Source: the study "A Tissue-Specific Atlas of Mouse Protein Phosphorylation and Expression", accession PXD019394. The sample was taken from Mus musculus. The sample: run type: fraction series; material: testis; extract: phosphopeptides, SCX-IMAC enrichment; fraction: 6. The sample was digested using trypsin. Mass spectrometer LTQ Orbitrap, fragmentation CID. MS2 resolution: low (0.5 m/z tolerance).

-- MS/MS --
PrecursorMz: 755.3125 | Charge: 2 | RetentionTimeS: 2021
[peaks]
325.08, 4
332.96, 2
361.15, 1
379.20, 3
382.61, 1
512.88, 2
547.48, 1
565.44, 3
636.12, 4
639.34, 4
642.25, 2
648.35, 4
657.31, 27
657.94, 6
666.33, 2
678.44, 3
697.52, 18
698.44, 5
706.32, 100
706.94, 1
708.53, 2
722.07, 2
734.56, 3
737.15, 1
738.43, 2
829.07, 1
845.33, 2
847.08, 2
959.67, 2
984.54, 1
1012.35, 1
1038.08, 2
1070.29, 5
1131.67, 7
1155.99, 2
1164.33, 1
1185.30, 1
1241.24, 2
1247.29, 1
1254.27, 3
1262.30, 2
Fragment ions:
379.20,y3 +MTK
565.44,y5 +GE
678.44,y6 +L
959.67,y8 +NS[Phospho]
1131.67,b9
325.08,b3-H3PO4
648.35,b5-NH3
734.56,b6-H3PO4
706.32,precursor-H3PO4++
Peptide candidates:
  RVS[Phospho]QNS[Phospho]LGEMTK 99%
Mods: phosphorylation on S3 and phosphorylation on S6
Molecular formula: C54H98N18O26P2S
Share of listed intensity explained: 54%
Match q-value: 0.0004